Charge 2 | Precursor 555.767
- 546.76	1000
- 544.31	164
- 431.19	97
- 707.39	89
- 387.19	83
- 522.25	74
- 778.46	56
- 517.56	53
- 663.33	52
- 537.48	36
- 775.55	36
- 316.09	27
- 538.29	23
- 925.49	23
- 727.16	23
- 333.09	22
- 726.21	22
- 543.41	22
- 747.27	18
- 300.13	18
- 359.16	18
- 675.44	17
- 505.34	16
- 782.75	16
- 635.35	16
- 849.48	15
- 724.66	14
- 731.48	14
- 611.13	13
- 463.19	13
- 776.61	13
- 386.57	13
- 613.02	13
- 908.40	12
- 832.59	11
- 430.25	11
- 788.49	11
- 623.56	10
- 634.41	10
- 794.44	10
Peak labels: y_3 (431.19) | y_4 (544.31) | y_5 (707.39) | y_6 (778.46) | y_7 (925.49) | b_3 (333.09) | b_3-NH3 (316.09) | b_4-NH3 (387.19) | b_6-NH3 (663.33) | p-H2O²⁺ (546.76)
Interpretation: QGFAYIMDR[Label:13C(6)15N(4)]
Estimated confidence: 99%
Competing matches: none
Mods: a heavy SILAC label on R9 | Elemental formula: C43[13C]6H73N9[15N]4O14S | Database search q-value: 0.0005 | Species: Staphylococcus aureus | Residues the ladder does not order: Q1-G2, M7-R9

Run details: The sample under study is from Staphylococcus aureus subsp. aureus str. Newman. Sample details: strain: Newman; material: cells; medium: chemically defined medium without methionine; treatment: methionine addition after methionine deprivation; dose: 10 mM methionine. The protein sample was treated with trypsin for digestion. Low-resolution MS/MS; allow 0.5 m/z on fragment masses.